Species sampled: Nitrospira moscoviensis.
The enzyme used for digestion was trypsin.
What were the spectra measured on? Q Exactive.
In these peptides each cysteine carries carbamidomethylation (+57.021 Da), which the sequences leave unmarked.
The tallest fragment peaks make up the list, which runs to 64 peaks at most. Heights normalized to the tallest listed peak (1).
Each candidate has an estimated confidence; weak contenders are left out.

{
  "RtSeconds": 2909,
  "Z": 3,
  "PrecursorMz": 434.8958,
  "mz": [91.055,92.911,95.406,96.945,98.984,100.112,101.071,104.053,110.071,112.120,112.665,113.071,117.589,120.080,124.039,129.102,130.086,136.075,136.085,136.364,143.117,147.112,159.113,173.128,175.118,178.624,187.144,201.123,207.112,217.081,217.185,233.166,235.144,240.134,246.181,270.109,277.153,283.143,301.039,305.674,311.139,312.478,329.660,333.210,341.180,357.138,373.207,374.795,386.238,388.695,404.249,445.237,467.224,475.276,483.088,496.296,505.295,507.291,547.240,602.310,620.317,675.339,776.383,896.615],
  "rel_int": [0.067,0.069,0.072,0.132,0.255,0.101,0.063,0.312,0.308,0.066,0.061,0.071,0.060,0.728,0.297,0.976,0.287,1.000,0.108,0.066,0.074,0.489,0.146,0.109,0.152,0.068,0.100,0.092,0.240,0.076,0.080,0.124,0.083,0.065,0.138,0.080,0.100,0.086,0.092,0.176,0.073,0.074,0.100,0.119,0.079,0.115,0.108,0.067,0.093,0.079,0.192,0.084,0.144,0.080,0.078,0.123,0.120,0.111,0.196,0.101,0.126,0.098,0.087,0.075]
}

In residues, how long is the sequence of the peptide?
The peptide has 11 residues.

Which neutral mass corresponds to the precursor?
Neutral mass = 3 × (m/z − 1.00728) = 1301.666 Da.

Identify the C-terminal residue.
Residue: lysine (K).

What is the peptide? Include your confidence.
1. MKFYLDTASVK | very high, 99%

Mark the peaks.
136.08 immonium Y | 129.10 y1-H2O+ | 120.08 immonium F | 147.11 y1+ | 104.05 immonium M | 130.09 y1-NH3+ | 404.25 y4+ | 246.18 y2+ | 620.32 y6+ | 505.30 y5+ | 333.21 y3+ | 602.31 y6-H2O+ | 386.24 y4-H2O+

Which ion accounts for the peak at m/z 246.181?
m/z 246.181: y2+, the last 2 residues (VK), charge 1+.

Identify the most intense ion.
The signal at m/z 136.075 is annotated immonium Y: the immonium ion of tyrosine.

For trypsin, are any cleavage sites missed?
Yes, 1: after K2.

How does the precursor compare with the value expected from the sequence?
theoretical_mz=434.8969; error=-2.6 ppm.